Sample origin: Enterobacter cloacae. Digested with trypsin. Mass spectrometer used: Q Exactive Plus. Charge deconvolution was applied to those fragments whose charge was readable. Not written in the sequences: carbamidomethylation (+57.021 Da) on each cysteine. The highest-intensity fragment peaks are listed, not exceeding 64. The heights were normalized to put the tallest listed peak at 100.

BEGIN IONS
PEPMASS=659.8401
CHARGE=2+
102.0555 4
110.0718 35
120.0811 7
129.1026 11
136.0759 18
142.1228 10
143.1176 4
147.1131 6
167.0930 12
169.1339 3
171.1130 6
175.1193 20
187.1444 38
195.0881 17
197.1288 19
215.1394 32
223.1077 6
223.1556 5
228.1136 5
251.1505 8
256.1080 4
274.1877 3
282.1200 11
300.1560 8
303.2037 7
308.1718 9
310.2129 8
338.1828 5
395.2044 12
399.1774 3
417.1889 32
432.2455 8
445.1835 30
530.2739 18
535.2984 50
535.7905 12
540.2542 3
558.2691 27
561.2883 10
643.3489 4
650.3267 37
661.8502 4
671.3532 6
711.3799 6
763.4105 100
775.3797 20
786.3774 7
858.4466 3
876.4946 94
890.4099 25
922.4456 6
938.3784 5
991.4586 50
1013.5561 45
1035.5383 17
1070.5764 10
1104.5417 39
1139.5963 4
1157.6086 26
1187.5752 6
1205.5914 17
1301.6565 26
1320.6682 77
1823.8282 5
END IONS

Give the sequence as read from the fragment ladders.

For the precursor at m/z 659.8401 in charge state 2+, the neutral mass is 1317.666 Da.

y ions: C-terminus first, starting mass water plus a proton (19.018):
y1 147.1131: +128.0953 = K
y? 303.2037: +156.0906 = maybe R, or G + V; order not shown
y? 432.2455: +129.0418 = E
y? 561.2883: +129.0428 = E
y? 775.3797: +214.0914 = maybe D + V; order not shown
y? 890.4099: +115.0302 = D
y? 991.4586: +101.0487 = T
y? 1104.5417: +113.0831 = L/I
y? 1205.5914: +101.0497 = T
Step from the final y ion to the whole peptide (MH+): 113.08 = L/I

Reading, N- to C-terminus: LTLTD[214.0914]EE[156.0906]K (unresolved stretches are given as masses). L is written for L/I.

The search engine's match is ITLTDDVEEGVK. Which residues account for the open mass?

Gap 214.0914 -> DV (214.095)
Gap 156.0906 -> GV (156.090)
Total: 1317.666 Da calculated, 1317.666 Da from the precursor.

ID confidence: 0.99
Marked peaks: {"147.1131": "y(1)+ +K", "303.2037": "y(3)+ +GV", "432.2455": "y(4)+ +E", "561.2883": "y(5)+ +E", "775.3797": "y(7)+ +DV", "890.4099": "y(8)+ +D", "991.4586": "y(9)+ +T", "1104.5417": "y(10)+ +L", "1205.5914": "y(11)+ +T", "215.1394": "b(2)+ +IT", "129.1026": "y(1)-H2O+", "1187.5752": "y(11)-H2O+", "197.1288": "b(2)-H2O+", "310.2129": "b(3)-H2O+", "187.1444": "a(2)+", "102.0555": "immonium E"}